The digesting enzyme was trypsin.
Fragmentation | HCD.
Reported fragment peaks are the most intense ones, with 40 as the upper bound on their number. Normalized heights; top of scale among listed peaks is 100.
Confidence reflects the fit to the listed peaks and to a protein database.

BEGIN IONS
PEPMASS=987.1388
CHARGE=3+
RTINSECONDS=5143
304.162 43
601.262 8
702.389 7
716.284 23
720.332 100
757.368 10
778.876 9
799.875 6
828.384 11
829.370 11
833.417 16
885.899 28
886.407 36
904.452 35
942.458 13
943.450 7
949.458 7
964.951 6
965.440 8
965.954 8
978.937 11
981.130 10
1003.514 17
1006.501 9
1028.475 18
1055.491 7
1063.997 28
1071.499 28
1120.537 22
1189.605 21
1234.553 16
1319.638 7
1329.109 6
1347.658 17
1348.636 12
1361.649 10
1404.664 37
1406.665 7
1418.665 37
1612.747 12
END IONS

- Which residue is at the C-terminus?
  R, that is, arginine.

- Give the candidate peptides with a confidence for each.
  DREAEDLLEYLGHGGDWVAIPFGDER
ID confidence: 99%

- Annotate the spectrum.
  304.16 -> y(2)+ | 601.26 -> b(5)+ | 716.28 -> b(6)+ | 720.33 -> y(6)+ | 799.88 -> b(14)++ | 828.38 -> b(15)++ | 829.37 -> b(7)+ | 833.42 -> y(7)+ | 885.90 -> b(16)++ | 886.41 -> b(16)++ 13C | 904.45 -> y(8)+ | 942.46 -> b(8)+ | 978.94 -> b(17)++ | 981.13 -> prec-H2O+++ | 1003.51 -> y(9)+ | 1028.48 -> b(18)++ | 1055.49 -> b(19)-NH3++ | 1064.00 -> b(19)++ | 1071.50 -> b(9)+ | 1120.54 -> b(20)++ | 1189.61 -> y(10)+ | 1234.55 -> b(10)+ | 1347.66 -> b(11)+ | 1361.65 -> y(12)+ | 1404.66 -> b(12)+ | 1418.67 -> y(13)+ | 1612.75 -> y(15)+

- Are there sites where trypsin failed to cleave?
  Yes, 1: after R2.

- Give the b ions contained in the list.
  b5, b6, b7, b8, b9, b10, b11, b12, b14, b15, b16, b17, b18, b19 and b20.

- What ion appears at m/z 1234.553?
  The m/z 1234.553 peak is b(10)+, meaning the first 10 residues (DREAEDLLEY), charge 1+.

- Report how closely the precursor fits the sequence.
  Calculation gives m/z 987.1334, hence an error of +5.5 ppm.